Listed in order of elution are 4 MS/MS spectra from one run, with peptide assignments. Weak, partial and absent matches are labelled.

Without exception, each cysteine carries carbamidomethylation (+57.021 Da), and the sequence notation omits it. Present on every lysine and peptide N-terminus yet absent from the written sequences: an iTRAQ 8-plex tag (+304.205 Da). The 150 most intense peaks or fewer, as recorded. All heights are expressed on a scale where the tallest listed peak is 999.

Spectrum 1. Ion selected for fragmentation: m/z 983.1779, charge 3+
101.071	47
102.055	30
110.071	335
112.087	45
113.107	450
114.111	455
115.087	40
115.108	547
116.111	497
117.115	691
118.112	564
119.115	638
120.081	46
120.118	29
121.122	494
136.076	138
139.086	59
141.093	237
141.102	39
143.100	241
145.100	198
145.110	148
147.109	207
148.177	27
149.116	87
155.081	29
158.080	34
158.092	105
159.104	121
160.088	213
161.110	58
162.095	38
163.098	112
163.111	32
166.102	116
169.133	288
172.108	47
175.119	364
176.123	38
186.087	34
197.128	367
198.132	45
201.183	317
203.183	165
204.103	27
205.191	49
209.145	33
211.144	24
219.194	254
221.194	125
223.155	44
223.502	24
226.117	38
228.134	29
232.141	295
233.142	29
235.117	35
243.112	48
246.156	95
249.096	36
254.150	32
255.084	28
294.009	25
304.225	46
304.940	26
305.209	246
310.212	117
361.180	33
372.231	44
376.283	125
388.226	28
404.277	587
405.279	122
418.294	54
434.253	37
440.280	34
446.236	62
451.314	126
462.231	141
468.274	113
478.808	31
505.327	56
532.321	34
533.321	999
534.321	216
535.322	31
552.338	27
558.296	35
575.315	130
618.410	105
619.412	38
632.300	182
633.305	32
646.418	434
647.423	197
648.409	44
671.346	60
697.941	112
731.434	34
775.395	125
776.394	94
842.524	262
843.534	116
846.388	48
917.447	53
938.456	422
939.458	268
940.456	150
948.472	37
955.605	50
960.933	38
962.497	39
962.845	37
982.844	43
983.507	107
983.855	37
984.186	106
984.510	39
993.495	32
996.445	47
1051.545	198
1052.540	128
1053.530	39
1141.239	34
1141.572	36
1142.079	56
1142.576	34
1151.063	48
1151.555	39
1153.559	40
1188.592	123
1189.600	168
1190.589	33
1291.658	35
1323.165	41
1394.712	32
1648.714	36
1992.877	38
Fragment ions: 175.12 = y1 +R; 232.14 = y2 +G; 361.18 = y3 +E; 462.23 = y4 +T; 575.32 = y5 +L; 775.40 = y7 +EA; 938.46 = y8 +Y; 1051.55 = y9 +I; 1188.59 = y10 +H; 1648.71 = y14; 960.93 = y18^2; 996.45 = y19^2 +A; 404.28 = b1 +V; 533.32 = b2 +E; 646.42 = b3 +I; 842.52 = b5 +PV; 955.61 = b6 +I; 948.47 = b16^2; 1151.06 = b19^2 +IYE; 158.09 = y1-NH3; 558.30 = y5-NH3; 1142.08 = b19-H2O^2; 376.28 = a1; 505.33 = a2; 618.41 = a3; 169.13 = int. PV-CO; 186.09 = int. GGA; 197.13 = int. PV; 211.14 = int. IP; 310.21 = int. IPV; 102.06 = imm. E; 110.07 = imm. H; 112.09 = imm. R-NH3; 136.08 = imm. Y; 113.11 = reporter; 114.11 = reporter; 115.11 = reporter; 116.11 = reporter; 117.12 = reporter; 118.11 = reporter; 119.12 = reporter; 120.12 = reporter; 121.12 = reporter; 176.12 = y1 isotope; 198.13 = int. PV isotope; 233.14 = y2 isotope; 405.28 = b1 isotope; 534.32 = b2 isotope; 535.32 = b2 2nd isotope; 619.41 = a3 isotope; 647.42 = b3 isotope; 776.39 = y7 isotope; 843.53 = b5 isotope; 939.46 = y8 isotope; 940.46 = y8 2nd isotope; 1052.54 = y9 isotope; 1142.58 = b19-H2O^2 isotope; 1151.56 = b19^2 isotope; 1189.60 = y10 isotope
Proposed peptide: VEIPVIASGGAGNCQ[Deamidated]HIYEALTEGR picked at isotope +1 [possible, 45%]; alternatively VEIPVIASGGAGN[Deamidated]CQHIYEALTEGR picked at isotope +1 [possible, 40%]

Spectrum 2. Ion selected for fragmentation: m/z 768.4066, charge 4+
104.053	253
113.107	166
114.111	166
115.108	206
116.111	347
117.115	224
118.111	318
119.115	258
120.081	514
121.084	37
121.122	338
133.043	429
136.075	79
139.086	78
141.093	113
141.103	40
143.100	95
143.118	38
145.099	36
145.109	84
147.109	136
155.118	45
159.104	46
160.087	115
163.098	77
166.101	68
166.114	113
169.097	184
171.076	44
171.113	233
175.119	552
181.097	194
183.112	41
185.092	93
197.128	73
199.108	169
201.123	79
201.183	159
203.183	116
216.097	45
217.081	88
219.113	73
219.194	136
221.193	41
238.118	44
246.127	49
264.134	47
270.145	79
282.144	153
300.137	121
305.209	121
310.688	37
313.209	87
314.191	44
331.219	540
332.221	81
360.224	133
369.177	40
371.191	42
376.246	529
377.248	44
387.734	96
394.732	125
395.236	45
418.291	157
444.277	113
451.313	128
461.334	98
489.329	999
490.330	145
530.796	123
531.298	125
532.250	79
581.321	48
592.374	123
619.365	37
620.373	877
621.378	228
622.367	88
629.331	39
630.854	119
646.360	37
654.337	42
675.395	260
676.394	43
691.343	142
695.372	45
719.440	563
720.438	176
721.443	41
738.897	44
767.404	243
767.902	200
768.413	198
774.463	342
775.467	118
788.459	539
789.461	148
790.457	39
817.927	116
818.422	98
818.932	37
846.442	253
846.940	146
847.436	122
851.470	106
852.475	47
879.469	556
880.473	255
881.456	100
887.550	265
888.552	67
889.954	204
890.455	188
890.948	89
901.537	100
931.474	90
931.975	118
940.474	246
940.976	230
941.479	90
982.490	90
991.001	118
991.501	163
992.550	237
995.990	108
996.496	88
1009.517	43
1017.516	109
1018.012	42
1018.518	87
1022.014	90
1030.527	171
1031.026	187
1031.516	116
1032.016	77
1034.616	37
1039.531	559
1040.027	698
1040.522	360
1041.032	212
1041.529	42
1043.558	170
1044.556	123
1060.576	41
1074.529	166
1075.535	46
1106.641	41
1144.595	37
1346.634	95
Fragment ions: 175.12 = y1 +R; 331.22 = y2 +R; 166.11 = y2^2; 646.36 = y5 +VTD; 1060.58 = y9; 530.80 = y9^2; 581.32 = y10^2 +T; 630.85 = y11^2 +V; 695.37 = y12^2 +E; 738.90 = y13^2 +S; 817.93 = y15^2 +TG; 846.44 = y16^2 +G; 889.95 = y17^2 +S; 940.47 = y18^2 +T; 991.00 = y19^2 +T; 1039.53 = y20^2 +P; 376.25 = b1 +A; 489.33 = b2 +L; 620.37 = b3 +M; 719.44 = b4 +V; 879.47 = b5 +C; 992.55 = b6 +I; 313.21 = y2-H2O; 314.19 = y2-NH3; 629.33 = y5-NH3; 1043.56 = y9-NH3; 1144.60 = y10-NH3; 931.47 = y18-H2O^2; 931.98 = y18-NH3^2; 982.49 = y19-NH3^2; 1030.53 = y20-H2O^2; 461.33 = a2; 592.37 = a3; 851.47 = a5; 143.12 = int. AV-CO; 171.11 = int. AV; 181.10 = int. PT-H2O; 183.11 = int. VT-H2O; 199.11 = int. PT; 201.12 = int. VT; 216.10 = int. GTG; 217.08 = int. SE; 219.11 = int. FA; 104.05 = imm. M; 133.04 = imm. C(cam); 113.11 = reporter; 114.11 = reporter; 115.11 = reporter; 116.11 = reporter; 117.12 = reporter; 118.11 = reporter; 119.12 = reporter; 121.12 = reporter; 332.22 = y2 isotope; 377.25 = b1 isotope; 490.33 = b2 isotope; 531.30 = y9^2 isotope; 621.38 = b3 isotope; 720.44 = b4 isotope; 721.44 = b4 2nd isotope; 818.42 = y15^2 isotope; 846.94 = y16^2 isotope; 847.44 = y16^2 2nd isotope; 852.48 = a5 isotope; 880.47 = b5 isotope; 890.46 = y17^2 isotope; 940.98 = y18^2 isotope; 941.48 = y18^2 2nd isotope; 991.50 = y19^2 isotope; 1031.03 = y20-H2O^2 isotope; 1040.03 = y20^2 isotope; 1040.52 = y20^2 2nd isotope; 1041.03 = y20^2 3rd isotope; 1044.56 = y9-NH3 isotope
Proposed peptide: ALMVCIPTTSGTGSEVTPFAVVTDRR picked at isotope +1 [confident, 99%]

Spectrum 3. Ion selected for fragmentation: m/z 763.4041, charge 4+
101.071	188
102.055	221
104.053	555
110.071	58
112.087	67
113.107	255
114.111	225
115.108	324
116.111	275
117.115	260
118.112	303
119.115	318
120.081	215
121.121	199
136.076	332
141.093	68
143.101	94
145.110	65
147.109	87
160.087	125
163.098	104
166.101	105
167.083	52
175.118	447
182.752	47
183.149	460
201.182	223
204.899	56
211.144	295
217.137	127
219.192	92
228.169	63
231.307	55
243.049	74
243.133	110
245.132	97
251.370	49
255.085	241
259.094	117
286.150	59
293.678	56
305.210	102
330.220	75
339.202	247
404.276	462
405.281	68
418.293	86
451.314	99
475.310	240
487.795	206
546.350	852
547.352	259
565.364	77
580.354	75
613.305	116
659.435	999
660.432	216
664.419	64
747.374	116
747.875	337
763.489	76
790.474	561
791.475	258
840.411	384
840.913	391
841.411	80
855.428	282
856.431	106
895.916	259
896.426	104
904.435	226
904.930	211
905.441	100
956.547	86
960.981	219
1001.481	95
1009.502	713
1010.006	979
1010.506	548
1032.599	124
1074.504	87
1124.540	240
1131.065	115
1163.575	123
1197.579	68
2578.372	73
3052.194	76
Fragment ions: 175.12 = y1 +R; 613.31 = y4 +YFQ; 855.43 = y6 +IE; 1124.54 = y9 +PGD; 747.37 = y13^2; 840.41 = y15^2 +GE; 904.44 = y16^2 +Q; 960.98 = y17^2 +L; 1009.50 = y18^2 +P; 404.28 = b1 +V; 475.31 = b2 +A; 546.35 = b3 +A; 659.44 = b4 +I; 790.47 = b5 +M; 1032.60 = b7 +LE; 286.15 = y2-NH3; 895.92 = y16-NH3^2; 183.15 = int. PL-CO; 211.14 = int. PL; 217.14 = int. IM-CO; 243.13 = int. LE; 245.13 = int. IM; 339.20 = int. PLQ; 101.07 = imm. Q; 102.06 = imm. E; 104.05 = imm. M; 112.09 = imm. R-NH3; 136.08 = imm. Y; 305.21 = intact tag; 113.11 = reporter; 114.11 = reporter; 115.11 = reporter; 116.11 = reporter; 117.12 = reporter; 118.11 = reporter; 119.12 = reporter; 121.12 = reporter; 405.28 = b1 isotope; 547.35 = b3 isotope; 747.88 = y13^2 isotope; 791.48 = b5 isotope; 840.91 = y15^2 isotope; 841.41 = y15^2 2nd isotope; 856.43 = y6 isotope; 904.93 = y16^2 isotope; 1010.01 = y18^2 isotope; 1010.51 = y18^2 2nd isotope
Proposed peptide: VAAIMLEPLQGEGGVRPGDIEYFQR picked at isotope +1 [confident, 99%]

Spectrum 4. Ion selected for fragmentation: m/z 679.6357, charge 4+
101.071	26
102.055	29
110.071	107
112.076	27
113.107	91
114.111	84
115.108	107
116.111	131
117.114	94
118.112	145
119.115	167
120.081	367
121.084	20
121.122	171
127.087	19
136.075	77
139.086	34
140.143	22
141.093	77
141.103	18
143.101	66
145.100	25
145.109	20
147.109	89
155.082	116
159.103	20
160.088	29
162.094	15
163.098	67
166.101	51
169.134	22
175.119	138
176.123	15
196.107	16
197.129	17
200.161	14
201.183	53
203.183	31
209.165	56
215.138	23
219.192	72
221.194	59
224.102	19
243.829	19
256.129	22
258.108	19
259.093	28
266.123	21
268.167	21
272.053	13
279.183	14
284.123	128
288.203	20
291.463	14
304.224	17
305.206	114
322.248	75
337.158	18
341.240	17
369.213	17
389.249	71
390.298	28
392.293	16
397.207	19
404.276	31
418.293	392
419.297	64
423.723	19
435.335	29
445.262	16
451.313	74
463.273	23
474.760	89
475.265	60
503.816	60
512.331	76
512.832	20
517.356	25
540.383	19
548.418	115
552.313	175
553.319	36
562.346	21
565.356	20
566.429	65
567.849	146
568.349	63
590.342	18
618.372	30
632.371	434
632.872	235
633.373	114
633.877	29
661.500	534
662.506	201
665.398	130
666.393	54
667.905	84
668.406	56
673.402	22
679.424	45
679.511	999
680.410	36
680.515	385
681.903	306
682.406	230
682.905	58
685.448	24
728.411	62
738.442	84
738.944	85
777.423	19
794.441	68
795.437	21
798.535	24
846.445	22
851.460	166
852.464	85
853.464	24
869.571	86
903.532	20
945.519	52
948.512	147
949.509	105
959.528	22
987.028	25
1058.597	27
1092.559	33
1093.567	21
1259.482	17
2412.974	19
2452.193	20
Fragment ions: 175.12 = y1 +R; 288.20 = y2 +L; 389.25 = y3 +T; 552.31 = y4 +Y; 665.40 = y5 +I; 794.44 = y6 +E; 851.46 = y7 +G; 948.51 = y8 +P; 474.76 = y8^2; 1092.56 = y10 +GS; 418.29 = b1 +L; 685.45 = b4 +PGL; 798.54 = b5 +I; 869.57 = b6 +A; 503.82 = b7^2 +H; 567.85 = b8^2 +Q; 632.37 = b9^2 +E; 681.90 = b10^2 +V; 738.44 = b11^2 +I; 777.42 = y6-NH3; 846.45 = y15-NH3^2; 390.30 = a1; 127.09 = int. PG-CO; 155.08 = int. PG; 197.13 = int. TL-H2O; 215.14 = int. TL; 258.11 = int. QE; 266.12 = int. HQ; 268.17 = int. PGL; 284.12 = int. PGE; 337.16 = int. AHQ; 397.21 = int. PGEI; 101.07 = imm. Q; 102.06 = imm. E; 110.07 = imm. H; 136.08 = imm. Y; 113.11 = reporter; 114.11 = reporter; 115.11 = reporter; 116.11 = reporter; 117.11 = reporter; 118.11 = reporter; 119.12 = reporter; 121.12 = reporter; 176.12 = y1 isotope; 419.30 = b1 isotope; 475.27 = y8^2 isotope; 553.32 = y4 isotope; 568.35 = b8^2 isotope; 632.87 = b9^2 isotope; 633.37 = b9^2 2nd isotope; 633.88 = b9^2 3rd isotope; 682.41 = b10^2 isotope; 682.91 = b10^2 2nd isotope; 738.94 = b11^2 isotope; 852.46 = y7 isotope; 853.46 = y7 2nd isotope; 949.51 = y8 isotope; 1093.57 = y10 isotope
Proposed peptide: LPGLIAHQEVIFGSPGEIYTLR picked at isotope +1 [confident, 99%]

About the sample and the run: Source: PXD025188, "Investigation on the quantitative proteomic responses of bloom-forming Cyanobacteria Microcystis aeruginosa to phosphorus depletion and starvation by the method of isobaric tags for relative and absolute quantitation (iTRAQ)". Species: Microcystis aeruginosa. The study asks how phosphorus limitation changes the proteome of the bloom-forming cyanobacterium Microcystis aeruginosa FACHB-905 and its microcystin production. Cultures were grown for 7 days at 5.4, 0.054 or 0 mg/L phosphorus, and biological replicates were combined in one 8-plex iTRAQ experiment. The runs are the 15 SCX fractions of that single labelled mixture. Cells ground in liquid nitrogen, TCA/acetone precipitation, SDT lysis, FASP trypsin digestion, 8-plex iTRAQ labelling, pooled, SCX fractionation into 15 fractions, C18 nanoLC-MS/MS (60 min) on Q Exactive, positive mode, top-10 HCD. The protein sample was treated with trypsin for digestion. Instrument and fragmentation method: Q Exactive HF, HCD.